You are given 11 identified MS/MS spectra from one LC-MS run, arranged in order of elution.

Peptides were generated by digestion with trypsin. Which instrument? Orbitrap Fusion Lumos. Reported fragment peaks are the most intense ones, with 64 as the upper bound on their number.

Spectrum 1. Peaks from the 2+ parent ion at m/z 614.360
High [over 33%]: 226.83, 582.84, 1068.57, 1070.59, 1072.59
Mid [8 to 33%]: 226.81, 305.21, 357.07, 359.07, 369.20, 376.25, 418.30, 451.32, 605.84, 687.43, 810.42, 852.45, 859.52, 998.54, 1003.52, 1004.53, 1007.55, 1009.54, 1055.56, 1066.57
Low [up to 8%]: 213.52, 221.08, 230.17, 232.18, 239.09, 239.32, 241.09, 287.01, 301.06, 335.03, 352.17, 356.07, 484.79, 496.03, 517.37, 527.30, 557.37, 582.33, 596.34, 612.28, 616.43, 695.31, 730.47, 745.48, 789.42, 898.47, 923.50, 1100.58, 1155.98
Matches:
1. (+304.21)-LVVNEHGR (90%)
Formula: C47[13C]7H91N15[15N]2O15
Monoisotopic mass: 1226.7056 Da
Cleavages seen: 6 of 7
Ion assignments: 369.20 -> y3, 612.28 -> y5, 810.42 -> y7, 418.30 -> b1, 517.37 -> b2, 616.43 -> b3, 730.47 -> b4, 859.52 -> b5, 527.30 -> b7 2+, 352.17 -> y3-NH3, 605.84 -> prec-NH3 2+, 305.21 -> cleaved tag

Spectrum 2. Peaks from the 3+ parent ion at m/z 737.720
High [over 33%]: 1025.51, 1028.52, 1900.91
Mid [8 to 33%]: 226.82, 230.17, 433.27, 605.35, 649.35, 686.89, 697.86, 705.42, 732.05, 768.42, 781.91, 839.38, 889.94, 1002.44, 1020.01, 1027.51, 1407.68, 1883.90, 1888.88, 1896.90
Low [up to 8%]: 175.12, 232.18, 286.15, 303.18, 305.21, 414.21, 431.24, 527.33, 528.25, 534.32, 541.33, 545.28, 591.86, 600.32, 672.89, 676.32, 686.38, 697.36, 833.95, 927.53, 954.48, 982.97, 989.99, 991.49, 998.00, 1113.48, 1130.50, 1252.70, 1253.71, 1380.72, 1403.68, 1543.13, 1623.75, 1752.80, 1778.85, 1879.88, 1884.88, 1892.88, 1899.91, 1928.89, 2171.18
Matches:
1. (+304.21)-QTDK(+304.21)QYYMNQQR (99%)
Formula: C83[13C]14H153N23[15N]4O29S
Monoisotopic mass: 2210.1399 Da
Cleavages seen: 11 of 11
Ion assignments: 175.12 -> y1, 303.18 -> y2, 431.24 -> y3, 545.28 -> y4, 676.32 -> y5, 839.38 -> y6, 1002.44 -> y7, 1130.50 -> y8, 781.91 -> y9 2+, 889.94 -> y11 2+, 433.27 -> b1, 534.32 -> b2, 649.35 -> b3, 541.33 -> b4 2+, 605.35 -> b5 2+, 686.89 -> b6 2+, 768.42 -> b7 2+, 833.95 -> b8 2+, 286.15 -> y2-NH3, 414.21 -> y3-NH3, 528.25 -> y4-NH3, 1113.48 -> y8-NH3, 732.05 -> prec-NH3 3+, 305.21 -> cleaved tag

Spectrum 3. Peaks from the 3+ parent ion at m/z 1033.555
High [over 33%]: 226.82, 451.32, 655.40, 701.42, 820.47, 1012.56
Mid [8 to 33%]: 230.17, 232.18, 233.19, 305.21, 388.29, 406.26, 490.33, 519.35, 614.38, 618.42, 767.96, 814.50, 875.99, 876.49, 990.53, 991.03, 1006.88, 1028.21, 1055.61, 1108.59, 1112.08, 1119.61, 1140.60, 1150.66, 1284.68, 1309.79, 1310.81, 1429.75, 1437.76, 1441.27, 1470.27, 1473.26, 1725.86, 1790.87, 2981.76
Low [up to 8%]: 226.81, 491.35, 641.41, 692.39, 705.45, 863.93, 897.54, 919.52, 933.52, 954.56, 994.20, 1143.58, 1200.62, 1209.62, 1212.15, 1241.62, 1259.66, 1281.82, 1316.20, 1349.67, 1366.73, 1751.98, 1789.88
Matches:
1. (+304.21)-TIVSDGK(+304.21)PQTDNDTGM(+15.99)ISYK(+304.21) (99%)
Formula: C115[13C]21H223N27[15N]6O45S
Monoisotopic mass: 3097.6423 Da
Cleavages seen: 13 of 19
Ion assignments: 451.32 -> y1, 614.38 -> y2, 701.42 -> y3, 814.50 -> y4, 1119.61 -> y7, 1789.88 -> y13, 406.26 -> b1, 519.35 -> b2, 618.42 -> b3, 705.45 -> b4, 820.47 -> b5, 1309.79 -> b7, 655.40 -> b7 2+, 767.96 -> b9 2+, 875.99 -> b11 2+, 990.53 -> b13 2+, 897.54 -> y5-CH4SO, 954.56 -> y6-CH4SO, 1055.61 -> y7-CH4SO, 1284.68 -> y9-CH4SO, 1725.86 -> y13-CH4SO, 491.35 -> a2, 692.39 -> int SDGK(+304.21), 305.21 -> cleaved tag, 876.49 -> b11 2+ 13C, 991.03 -> b13 2+ 13C, 1310.81 -> b7 13C, 1790.87 -> y13 13C

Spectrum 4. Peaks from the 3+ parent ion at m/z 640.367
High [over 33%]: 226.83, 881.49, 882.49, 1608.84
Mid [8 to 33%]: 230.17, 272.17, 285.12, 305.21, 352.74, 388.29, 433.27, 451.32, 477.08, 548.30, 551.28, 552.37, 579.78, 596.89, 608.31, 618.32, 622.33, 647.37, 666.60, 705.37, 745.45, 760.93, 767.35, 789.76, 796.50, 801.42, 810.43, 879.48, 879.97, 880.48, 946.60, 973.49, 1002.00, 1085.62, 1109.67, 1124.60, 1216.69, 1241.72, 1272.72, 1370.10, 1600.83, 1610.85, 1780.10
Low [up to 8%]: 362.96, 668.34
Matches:
1. (+304.21)-QDVYYLEK(+304.21)PR (99%)
Formula: C76[13C]14H141N17[15N]4O24
Monoisotopic mass: 1918.0809 Da
Cleavages seen: 7 of 9
Ion assignments: 272.17 -> y2, 352.74 -> y3 2+, 946.60 -> y5, 1109.67 -> y6, 1272.72 -> y7, 433.27 -> b1, 548.30 -> b2, 647.37 -> b3, 810.43 -> b4, 973.49 -> b5, 305.21 -> cleaved tag

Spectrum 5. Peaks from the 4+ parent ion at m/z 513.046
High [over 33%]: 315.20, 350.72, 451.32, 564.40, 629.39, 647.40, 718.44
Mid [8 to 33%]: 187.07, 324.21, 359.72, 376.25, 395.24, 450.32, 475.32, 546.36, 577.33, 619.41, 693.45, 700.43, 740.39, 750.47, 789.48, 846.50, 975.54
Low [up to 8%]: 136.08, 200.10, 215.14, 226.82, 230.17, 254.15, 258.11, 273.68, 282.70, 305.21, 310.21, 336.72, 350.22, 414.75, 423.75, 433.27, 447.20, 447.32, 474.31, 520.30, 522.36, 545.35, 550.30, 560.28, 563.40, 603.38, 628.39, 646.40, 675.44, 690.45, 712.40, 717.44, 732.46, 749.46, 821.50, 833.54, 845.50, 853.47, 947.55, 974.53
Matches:
1. (+304.21)-GASGYLPEHTLPAK(+304.21) (98%)
Formula: C81[13C]14H151N19[15N]4O26
Monoisotopic mass: 2048.1552 Da
Cleavages seen: 10 of 13
Ion assignments: 451.32 -> y1, 522.36 -> y2, 619.41 -> y3, 310.21 -> y3 2+, 833.54 -> y5, 324.21 -> y6 3+, 433.27 -> b2, 520.30 -> b3, 577.33 -> b4, 740.39 -> b5, 853.47 -> b6, 712.40 -> a5, 136.08 -> immonium Y, 305.21 -> cleaved tag
Probably mixed in: (+304.21)-AVATAAGELK(+304.21) (3+, m/z 513.65): 475.32 -> b2, 546.36 -> b3, 564.40 -> y2, 647.40 -> b4, 693.45 -> y3, 718.44 -> b5, 750.47 -> y4, 789.48 -> b6, 821.50 -> y5, 846.50 -> b7, 975.54 -> b8

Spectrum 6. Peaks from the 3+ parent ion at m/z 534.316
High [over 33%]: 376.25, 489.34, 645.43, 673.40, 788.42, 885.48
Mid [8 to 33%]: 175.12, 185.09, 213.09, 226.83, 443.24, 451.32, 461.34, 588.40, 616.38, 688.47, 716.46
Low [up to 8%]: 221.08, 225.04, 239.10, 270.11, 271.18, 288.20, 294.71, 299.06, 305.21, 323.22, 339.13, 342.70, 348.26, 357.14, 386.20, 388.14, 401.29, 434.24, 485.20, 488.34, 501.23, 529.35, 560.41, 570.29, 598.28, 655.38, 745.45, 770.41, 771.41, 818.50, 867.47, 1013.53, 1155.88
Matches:
1. (+304.21)-ALVGAPDGSQIIR (99%)
Formula: C64[13C]7H122N18[15N]2O21
Monoisotopic mass: 1599.9269 Da
Cleavages seen: 12 of 12
Ion assignments: 175.12 -> y1, 288.20 -> y2, 401.29 -> y3, 529.35 -> y4, 616.38 -> y5, 673.40 -> y6, 788.42 -> y7, 885.48 -> y8, 443.24 -> y8 2+, 1013.53 -> y10, 376.25 -> b1, 489.34 -> b2, 588.40 -> b3, 645.43 -> b4, 716.46 -> b5, 271.18 -> y2-NH3, 655.38 -> y6-H2O, 770.41 -> y7-H2O, 386.20 -> y7-NH3 2+, 867.47 -> y8-H2O, 434.24 -> y8-H2O 2+, 348.26 -> a1, 461.34 -> a2, 560.41 -> a3, 688.47 -> a5, 185.09 -> int PD-CO, 213.09 -> int PD, 270.11 -> int PDG, 357.14 -> int PDGS, 388.14 -> int DGSQ, 485.20 -> int PDGSQ, 598.28 -> int PDGSQI, 305.21 -> cleaved tag

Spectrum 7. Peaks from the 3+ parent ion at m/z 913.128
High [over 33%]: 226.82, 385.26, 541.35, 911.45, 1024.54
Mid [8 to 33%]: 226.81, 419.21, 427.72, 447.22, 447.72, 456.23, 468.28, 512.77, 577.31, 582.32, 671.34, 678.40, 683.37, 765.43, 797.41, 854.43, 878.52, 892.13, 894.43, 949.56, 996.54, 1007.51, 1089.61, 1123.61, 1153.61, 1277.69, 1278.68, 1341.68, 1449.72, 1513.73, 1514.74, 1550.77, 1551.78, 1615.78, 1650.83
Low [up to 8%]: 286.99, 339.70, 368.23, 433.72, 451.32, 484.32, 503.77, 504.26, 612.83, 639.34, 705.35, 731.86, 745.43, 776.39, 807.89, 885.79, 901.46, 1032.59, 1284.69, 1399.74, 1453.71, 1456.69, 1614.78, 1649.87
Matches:
1. (+304.21)-YNTNGGIVTGDGMGM(+15.99)ALSHGVPLR (98%)
Formula: C110[13C]7H190N32[15N]2O37S2
Monoisotopic mass: 2736.3648 Da
Cleavages seen: 20 of 23
Ion assignments: 385.26 -> y3, 484.32 -> y4, 541.35 -> y5, 678.40 -> y6, 339.70 -> y6 2+, 765.43 -> y7, 878.52 -> y8, 949.56 -> y9, 1153.61 -> y11, 577.31 -> y11 2+, 1341.68 -> y13, 671.34 -> y13 2+, 1456.69 -> y14, 1513.73 -> y15, 1614.78 -> y16, 807.89 -> y16 2+, 468.28 -> b1, 582.32 -> b2, 683.37 -> b3, 797.41 -> b4, 854.43 -> b5, 911.45 -> b6, 1024.54 -> b7, 1123.61 -> b8, 1453.71 -> b12, 368.23 -> y3-NH3, 1032.59 -> y10-CH4SO, 1089.61 -> y11-CH4SO, 639.34 -> y13-CH4SO 2+, 1449.72 -> y15-CH4SO, 1550.77 -> y16-CH4SO, 894.43 -> b6-NH3, 1007.51 -> b7-NH3, 996.54 -> a7, 1514.74 -> y15 13C, 1551.78 -> y16-CH4SO 13C, 1615.78 -> y16 13C

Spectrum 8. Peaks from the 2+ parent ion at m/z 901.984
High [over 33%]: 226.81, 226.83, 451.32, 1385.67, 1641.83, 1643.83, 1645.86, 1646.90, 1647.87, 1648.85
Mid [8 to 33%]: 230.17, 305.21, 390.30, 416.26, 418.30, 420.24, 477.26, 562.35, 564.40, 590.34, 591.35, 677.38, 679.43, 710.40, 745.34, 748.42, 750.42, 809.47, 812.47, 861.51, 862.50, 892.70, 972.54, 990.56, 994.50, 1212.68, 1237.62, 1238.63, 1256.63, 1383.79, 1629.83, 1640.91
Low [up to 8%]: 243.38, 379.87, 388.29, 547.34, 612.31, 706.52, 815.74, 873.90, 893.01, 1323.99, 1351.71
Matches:
1. (+304.21)-IEYVYQSAEQLR (99%)
Formula: C75[13C]7H128N18[15N]2O25
Monoisotopic mass: 1801.9535 Da
Cleavages seen: 6 of 11
Ion assignments: 416.26 -> y3, 994.50 -> y8, 1256.63 -> y10, 1385.67 -> y11, 418.30 -> b1, 547.34 -> b2, 710.40 -> b3, 809.47 -> b4, 972.54 -> b5, 1238.63 -> y10-H2O, 390.30 -> a1, 305.21 -> cleaved tag

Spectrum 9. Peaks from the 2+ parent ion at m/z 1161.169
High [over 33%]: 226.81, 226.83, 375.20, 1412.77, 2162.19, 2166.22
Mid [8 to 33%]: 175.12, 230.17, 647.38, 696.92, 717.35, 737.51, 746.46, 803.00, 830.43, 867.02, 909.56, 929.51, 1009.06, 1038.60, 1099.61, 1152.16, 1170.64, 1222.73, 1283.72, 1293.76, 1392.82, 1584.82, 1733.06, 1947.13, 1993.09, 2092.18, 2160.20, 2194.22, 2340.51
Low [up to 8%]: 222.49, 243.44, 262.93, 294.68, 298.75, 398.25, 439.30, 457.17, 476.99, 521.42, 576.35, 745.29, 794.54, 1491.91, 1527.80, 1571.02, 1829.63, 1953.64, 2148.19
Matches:
1. (+304.21)-K(+304.21)GDEIAAVVLQVDAER (99%)
Formula: C89[13C]14H175N23[15N]4O32
Monoisotopic mass: 2320.3248 Da
Cleavages seen: 13 of 15
Ion assignments: 175.12 -> y1, 375.20 -> y3, 717.35 -> y6, 830.43 -> y7, 929.51 -> y8, 1099.61 -> y10, 1170.64 -> y11, 1283.72 -> y12, 1412.77 -> y13, 1527.80 -> y14, 1584.82 -> y15, 737.51 -> b1, 794.54 -> b2, 909.56 -> b3, 1038.60 -> b4, 1222.73 -> b6, 1293.76 -> b7, 1392.82 -> b8, 696.92 -> b8 2+, 1491.91 -> b9, 746.46 -> b9 2+, 803.00 -> b10 2+, 1733.06 -> b11, 867.02 -> b11 2+, 1947.13 -> b13, 1152.16 -> prec-H2O 2+

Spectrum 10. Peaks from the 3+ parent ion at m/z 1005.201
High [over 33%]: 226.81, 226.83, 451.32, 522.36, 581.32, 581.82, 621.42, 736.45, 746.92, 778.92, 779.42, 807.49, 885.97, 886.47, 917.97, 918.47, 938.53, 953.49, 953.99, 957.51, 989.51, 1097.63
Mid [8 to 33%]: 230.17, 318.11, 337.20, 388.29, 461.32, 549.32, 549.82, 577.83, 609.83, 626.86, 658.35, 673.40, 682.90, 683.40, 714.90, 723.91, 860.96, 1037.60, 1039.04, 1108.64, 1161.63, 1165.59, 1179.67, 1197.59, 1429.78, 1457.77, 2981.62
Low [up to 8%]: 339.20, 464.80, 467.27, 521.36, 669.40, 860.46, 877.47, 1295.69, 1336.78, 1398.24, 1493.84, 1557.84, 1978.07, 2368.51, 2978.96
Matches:
1. (+304.21)-RPDLM(+15.99)IDGPLQYDAAVMADVAK(+304.21) (99%)
Formula: C120[13C]14H219N29[15N]4O40S2
Monoisotopic mass: 3012.5910 Da
Cleavages seen: 17 of 21
Ion assignments: 451.32 -> y1, 522.36 -> y2, 621.42 -> y3, 736.45 -> y4, 807.49 -> y5, 938.53 -> y6, 1037.60 -> y7, 1108.64 -> y8, 1179.67 -> y9, 1457.77 -> y11, 461.32 -> b1, 673.40 -> b3, 337.20 -> b3 2+, 1161.63 -> b7, 581.32 -> b7 2+, 609.83 -> b8 2+, 658.35 -> b9 2+, 714.90 -> b10 2+, 778.92 -> b11 2+, 860.46 -> b12 2+, 917.97 -> b13 2+, 953.49 -> b14 2+, 1097.63 -> b7-CH4SO, 318.11 -> int MAD, 339.20 -> int PLQ, 581.82 -> b7 2+ 13C, 779.42 -> b11 2+ 13C, 918.47 -> b13 2+ 13C, 953.99 -> b14 2+ 13C

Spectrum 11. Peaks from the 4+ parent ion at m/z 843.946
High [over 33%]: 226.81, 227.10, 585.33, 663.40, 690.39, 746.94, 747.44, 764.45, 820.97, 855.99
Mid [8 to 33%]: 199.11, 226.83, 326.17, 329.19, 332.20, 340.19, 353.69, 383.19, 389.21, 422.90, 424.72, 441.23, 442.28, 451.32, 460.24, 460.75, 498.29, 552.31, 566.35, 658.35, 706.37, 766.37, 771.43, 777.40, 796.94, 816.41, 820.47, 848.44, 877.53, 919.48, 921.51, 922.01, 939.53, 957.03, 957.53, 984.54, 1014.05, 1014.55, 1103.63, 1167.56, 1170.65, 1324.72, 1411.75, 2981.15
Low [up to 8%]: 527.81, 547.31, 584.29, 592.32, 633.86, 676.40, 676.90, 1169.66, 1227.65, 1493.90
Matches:
1. (+304.21)-SAENAAAM(+15.99)TPEVGVVTLSPGSVNVLSELPGR (99%)
Formula: C138[13C]7H243N37[15N]2O50S
Monoisotopic mass: 3371.7567 Da
Cleavages seen: 15 of 30
Ion assignments: 329.19 -> y3, 442.28 -> y4, 658.35 -> y6, 771.43 -> y7, 984.54 -> y9, 1170.65 -> y11, 1227.65 -> y12, 1324.72 -> y13, 1411.75 -> y14, 592.32 -> b3, 706.37 -> b4, 777.40 -> b5, 848.44 -> b6, 919.48 -> b7, 1167.56 -> b9